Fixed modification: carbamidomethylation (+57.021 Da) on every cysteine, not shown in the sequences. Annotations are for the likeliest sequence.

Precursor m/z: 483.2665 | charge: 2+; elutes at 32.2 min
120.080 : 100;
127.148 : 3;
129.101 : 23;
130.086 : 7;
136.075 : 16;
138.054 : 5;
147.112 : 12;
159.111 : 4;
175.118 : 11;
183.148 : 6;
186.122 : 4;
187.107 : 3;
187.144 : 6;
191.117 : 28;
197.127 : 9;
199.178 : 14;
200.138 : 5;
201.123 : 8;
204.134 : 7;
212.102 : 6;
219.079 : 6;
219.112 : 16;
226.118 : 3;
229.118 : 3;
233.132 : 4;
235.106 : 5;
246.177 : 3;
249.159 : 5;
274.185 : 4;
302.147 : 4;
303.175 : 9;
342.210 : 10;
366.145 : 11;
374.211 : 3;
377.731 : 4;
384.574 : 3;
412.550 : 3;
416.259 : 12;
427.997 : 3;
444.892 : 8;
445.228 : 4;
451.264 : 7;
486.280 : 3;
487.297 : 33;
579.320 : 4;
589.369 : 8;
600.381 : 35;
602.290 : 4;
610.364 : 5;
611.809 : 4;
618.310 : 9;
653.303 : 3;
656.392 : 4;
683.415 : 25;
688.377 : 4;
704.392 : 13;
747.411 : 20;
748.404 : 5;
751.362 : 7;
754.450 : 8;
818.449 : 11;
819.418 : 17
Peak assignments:
175.118 y1
303.175 y2
416.259 y3
487.297 y4
600.381 y5
747.411 y6
374.211 y6 2+
818.449 y7
219.112 b2
366.145 b3
683.415 y6-CH4SO
342.210 y6-CH4SO 2+
754.450 y7-CH4SO
302.147 b3-CH4SO
191.117 a2
451.264 precursor-CH4SO 2+
219.079 int. AM(+15.99)
120.080 Imm-F
Assignment: FAM(+15.99)LAIQR
Certainty: confident, 99%
Elemental formula: C43H72N12O11S
Precursor error: +2.1 ppm
Bond coverage: 7 of 7
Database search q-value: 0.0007
From protein: Protein timeless homolog (tim-1, G5EDN3)
Species: Caenorhabditis elegans
Measured neutral mass: 964.518 Da

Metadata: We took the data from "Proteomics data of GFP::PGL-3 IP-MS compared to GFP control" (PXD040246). The sample was prepared from Caenorhabditis elegans. Experimental condition: material: embryos; treatment: heat stress (26 °C); extract: GFP-Trap immunoprecipitation. Protease: trypsin. Fragmentation by HCD; spectra measured on Orbitrap Exploris 480.